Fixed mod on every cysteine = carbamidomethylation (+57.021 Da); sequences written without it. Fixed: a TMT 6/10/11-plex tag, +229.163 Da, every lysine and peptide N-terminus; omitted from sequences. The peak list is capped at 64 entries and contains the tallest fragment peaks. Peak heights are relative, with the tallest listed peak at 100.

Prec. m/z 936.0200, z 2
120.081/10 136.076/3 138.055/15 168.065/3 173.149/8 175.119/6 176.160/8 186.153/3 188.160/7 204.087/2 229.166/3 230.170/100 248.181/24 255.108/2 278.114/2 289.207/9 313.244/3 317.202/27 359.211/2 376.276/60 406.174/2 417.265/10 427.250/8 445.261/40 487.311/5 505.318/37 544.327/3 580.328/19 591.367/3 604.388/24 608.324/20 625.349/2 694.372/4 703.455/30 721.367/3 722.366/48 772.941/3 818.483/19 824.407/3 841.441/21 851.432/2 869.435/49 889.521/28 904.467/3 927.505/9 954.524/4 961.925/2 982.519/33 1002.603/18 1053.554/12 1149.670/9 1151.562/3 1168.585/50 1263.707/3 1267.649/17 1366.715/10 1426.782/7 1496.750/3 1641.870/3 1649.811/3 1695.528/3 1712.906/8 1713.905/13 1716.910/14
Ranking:
1. SQYNFIADVVEK, 99%
Modified residues: only the fixed ones | Molecular formula: C80[13C]8H137N17[15N]2O25 | Theoretical neutral mass: 1870.0242 Da | Mass error: +0.7 ppm | Cleavages seen: 11 of 11 | Source protein: Serine protease HTRA2, mitochondrial (HTRA2, O43464) | Organism: Homo sapiens | Observed mass: 1870.025 Da | Stretches of unproven order: none
Ion assignments: whole tag 230.170, y1 376.276, b8 1168.585, b5 869.435, b4 722.366, b2 445.261, y2 505.318, b6 982.519, y4 703.455, y6 889.521, b1 317.202, y3 604.388, a5 841.441, b3 608.324, y5 818.483, a3 580.328, y7 1002.603, b9 1267.649, b7 1053.554, a2 417.265, imm. F 120.081, b10 1366.715, y8 1149.670, parent-17(2+) 927.505, a1 289.207, b2-18 427.250, y10 1426.782, y2-18 487.311, a4 694.372, a6 954.524, b8-17 1151.562, imm. Y 136.076, y9 1263.707, b5-18 851.432, int. QYN 406.174, int. YN 278.114

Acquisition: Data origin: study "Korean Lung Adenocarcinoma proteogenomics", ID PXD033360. The sample under study is from Homo sapiens. The sample: material: lung tissue; clinical group: never-smoker lung adenocarcinoma without EGFR or ALK alteration; extract: tryptic peptides, high-pH reversed-phase fraction, global proteome; fraction: 19. The digesting enzyme was trypsin. Mass spectrometer Q Exactive, fragmentation HCD.